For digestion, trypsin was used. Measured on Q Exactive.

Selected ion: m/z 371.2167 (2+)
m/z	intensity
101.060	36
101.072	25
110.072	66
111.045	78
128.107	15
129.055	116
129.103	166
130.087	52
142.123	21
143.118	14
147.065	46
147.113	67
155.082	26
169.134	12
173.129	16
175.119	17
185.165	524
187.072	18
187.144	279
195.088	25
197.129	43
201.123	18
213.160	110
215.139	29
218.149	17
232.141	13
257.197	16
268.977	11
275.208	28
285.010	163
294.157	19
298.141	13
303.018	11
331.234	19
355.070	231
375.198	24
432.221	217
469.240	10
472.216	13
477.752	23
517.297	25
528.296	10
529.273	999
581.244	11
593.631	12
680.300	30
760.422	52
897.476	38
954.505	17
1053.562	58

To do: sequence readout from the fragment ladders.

Since the precursor at m/z 371.2167 has charge 2+, its neutral mass is 740.419 Da.

y-ion series, C-terminus onward, starting at 19.018 (water plus a proton):
y1 175.119: +156.101 = R
y2 232.141: +57.022 = G
y3 375.198: +143.057 = E(+14.02)
y4 432.221: +57.023 = G
y5 529.273: +97.052 = P
Gap from the last y ion to MH+: 212.15 = a gap that could be L/I + V

The steps fix [212.15]PGE[Methyl]GR, where a mass stands for residues that they leave open.

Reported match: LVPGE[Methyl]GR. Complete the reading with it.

212.15 Da is LV, whose residues add up to 212.152.
The whole peptide comes to 740.418 Da, against 740.419 measured.

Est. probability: 90%
Matched peaks: 155.08 PG internal | 169.13 VP-CO internal | 175.12 y1 | 185.17 a2 | 197.13 VP internal | 213.16 b2 | 232.14 y2 | 298.14 PGE[Methyl] internal | 375.20 y3 | 432.22 y4 | 529.27 y5